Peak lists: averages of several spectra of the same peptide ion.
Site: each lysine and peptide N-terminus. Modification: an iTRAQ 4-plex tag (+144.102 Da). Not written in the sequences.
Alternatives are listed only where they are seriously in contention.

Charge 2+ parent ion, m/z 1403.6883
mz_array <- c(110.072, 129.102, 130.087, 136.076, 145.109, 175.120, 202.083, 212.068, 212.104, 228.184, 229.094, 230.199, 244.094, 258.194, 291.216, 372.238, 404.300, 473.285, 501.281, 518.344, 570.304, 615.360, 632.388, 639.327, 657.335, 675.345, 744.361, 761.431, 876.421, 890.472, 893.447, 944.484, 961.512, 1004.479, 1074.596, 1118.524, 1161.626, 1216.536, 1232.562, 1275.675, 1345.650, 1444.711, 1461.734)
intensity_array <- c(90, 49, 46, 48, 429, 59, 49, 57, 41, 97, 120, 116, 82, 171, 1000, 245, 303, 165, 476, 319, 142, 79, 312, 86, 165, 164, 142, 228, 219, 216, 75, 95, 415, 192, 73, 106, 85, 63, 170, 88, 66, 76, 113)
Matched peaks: y1 +K = 291.216; y2 +I = 404.300; y3 +N = 518.344; y4 +N = 632.388; y5 +E = 761.431; y6 +E = 890.472; y7 +A = 961.512; y8 +I = 1074.596; y9 +S = 1161.626; y10 +N = 1275.675; y12 +GE = 1461.734; b1 +I = 258.194; b2 +N = 372.238; b3 +E = 501.281; b5 +SS = 675.345; b7 +SN = 876.421; b8 +Q = 1004.479; b9 +N = 1118.524; b10 +N = 1232.562; b11 +I = 1345.650; y4-17 = 615.360; y7-17 = 944.484; y12-17 = 1444.711; y15-17^2 = 893.447; b4-18 = 570.304; b5-18 = 657.335; b6-18 = 744.361; a1 = 230.199; a3 = 473.285; int SN = 202.083; int NN = 229.094; int NE = 244.094; whole tag = 145.109
Leading candidate: INESSSNQNNIGENSIAEENNIK 99%
Formula: C108[13C]6H188N34[15N]2O46; Monoisotopic mass: 2805.3620 Da; Backbone bonds with an ion: 19 of 22; Stretches of unproven order: S6-N7, G12-E13

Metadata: Origin (species): Plasmodium falciparum. MS2 fragmentation method: HCD.